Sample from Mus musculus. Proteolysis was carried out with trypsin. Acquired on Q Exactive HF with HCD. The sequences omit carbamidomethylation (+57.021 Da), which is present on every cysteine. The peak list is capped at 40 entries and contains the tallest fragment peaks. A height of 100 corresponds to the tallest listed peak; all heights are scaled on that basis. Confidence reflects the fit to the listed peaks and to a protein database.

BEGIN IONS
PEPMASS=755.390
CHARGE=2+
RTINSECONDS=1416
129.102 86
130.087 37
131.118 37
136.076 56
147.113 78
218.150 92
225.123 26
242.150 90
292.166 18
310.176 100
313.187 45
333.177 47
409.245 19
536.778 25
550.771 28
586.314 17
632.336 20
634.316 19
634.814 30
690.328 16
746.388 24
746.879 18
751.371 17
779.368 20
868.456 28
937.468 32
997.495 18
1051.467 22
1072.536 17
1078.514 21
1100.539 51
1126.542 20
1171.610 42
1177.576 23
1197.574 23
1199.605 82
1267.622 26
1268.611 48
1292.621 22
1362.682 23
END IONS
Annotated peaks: none
ID: unassigned
Precursor neutral mass: 1508.765 Da